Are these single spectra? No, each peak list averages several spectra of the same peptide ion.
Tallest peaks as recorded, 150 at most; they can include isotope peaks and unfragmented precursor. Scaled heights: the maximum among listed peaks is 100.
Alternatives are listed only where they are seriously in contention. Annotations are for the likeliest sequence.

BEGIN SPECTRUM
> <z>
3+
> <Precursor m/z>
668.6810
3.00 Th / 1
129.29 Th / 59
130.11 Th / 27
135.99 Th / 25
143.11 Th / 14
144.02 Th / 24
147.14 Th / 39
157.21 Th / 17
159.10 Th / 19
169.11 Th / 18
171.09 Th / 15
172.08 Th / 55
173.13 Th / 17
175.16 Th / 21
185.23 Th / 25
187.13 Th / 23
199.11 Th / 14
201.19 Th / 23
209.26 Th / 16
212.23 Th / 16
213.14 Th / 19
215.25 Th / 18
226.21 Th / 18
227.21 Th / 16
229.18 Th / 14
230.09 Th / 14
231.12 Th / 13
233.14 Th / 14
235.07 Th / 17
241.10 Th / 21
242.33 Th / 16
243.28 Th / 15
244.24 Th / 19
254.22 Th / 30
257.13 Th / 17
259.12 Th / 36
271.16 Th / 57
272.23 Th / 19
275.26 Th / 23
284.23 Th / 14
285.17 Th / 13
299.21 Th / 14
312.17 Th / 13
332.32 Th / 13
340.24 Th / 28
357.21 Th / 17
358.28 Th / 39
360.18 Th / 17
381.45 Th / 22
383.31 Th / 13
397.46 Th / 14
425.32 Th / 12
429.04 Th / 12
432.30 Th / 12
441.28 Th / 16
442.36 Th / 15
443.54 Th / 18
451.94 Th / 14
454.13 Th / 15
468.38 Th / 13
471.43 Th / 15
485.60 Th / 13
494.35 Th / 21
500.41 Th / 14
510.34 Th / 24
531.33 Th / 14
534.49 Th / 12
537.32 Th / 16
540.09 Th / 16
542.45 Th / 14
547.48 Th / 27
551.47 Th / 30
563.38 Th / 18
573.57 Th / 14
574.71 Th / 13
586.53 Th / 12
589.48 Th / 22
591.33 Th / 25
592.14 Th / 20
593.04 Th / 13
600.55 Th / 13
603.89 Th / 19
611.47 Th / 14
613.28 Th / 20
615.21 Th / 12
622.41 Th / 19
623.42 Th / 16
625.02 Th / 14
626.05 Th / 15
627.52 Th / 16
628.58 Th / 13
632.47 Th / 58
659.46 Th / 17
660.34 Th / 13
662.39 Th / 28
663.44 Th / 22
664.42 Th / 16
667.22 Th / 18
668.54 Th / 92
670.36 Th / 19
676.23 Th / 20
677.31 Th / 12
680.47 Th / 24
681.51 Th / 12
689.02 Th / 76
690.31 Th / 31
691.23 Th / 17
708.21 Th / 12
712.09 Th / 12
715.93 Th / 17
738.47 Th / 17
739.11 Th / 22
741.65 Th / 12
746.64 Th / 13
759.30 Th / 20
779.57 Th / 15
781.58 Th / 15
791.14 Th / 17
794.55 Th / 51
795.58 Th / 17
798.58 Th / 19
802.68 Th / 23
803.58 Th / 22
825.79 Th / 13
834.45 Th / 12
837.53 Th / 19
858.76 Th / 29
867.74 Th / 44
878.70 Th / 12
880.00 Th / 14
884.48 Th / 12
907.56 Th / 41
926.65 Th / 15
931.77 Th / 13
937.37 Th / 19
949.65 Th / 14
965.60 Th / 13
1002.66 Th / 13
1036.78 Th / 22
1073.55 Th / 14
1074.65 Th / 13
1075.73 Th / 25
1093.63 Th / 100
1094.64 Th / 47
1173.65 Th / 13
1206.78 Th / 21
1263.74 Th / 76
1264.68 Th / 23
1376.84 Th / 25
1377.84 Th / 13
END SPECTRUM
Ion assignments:
m/z 147.14: y1 +K
m/z 275.26: y2 +K
m/z 551.47: y4 +FE
m/z 680.47: y5 +E
m/z 794.55: y6 +N
m/z 907.56: y7 +L
m/z 1093.63: y9 +GE
m/z 547.48: y9++
m/z 1206.78: y10 +L
m/z 603.89: y10++
m/z 1263.74: y11 +G
m/z 632.47: y11++
m/z 1376.84: y12 +L
m/z 689.02: y12++
m/z 738.47: y13++ +V
m/z 867.74: y15++ +EE
m/z 172.08: b2 +NG
m/z 271.16: b3 +V
m/z 254.22: b3-NH3
m/z 681.51: y5 iso1
m/z 795.58: y6 iso1
m/z 1094.64: y9 iso1
m/z 1264.68: y11 iso1
m/z 1377.84: y12 iso1
ID: NGVEEVLGLGELNEFEKK (confidence 99%)
Mods: none
Theoretical neutral mass: 2003.0211 Da
Explained intensity: 29%
Stretches of unproven order: N1-G2, G10-E11, F15-E16

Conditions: The origin of the sample is Zea mays. These are HCD spectra. MS2 resolution: low (0.5 m/z tolerance).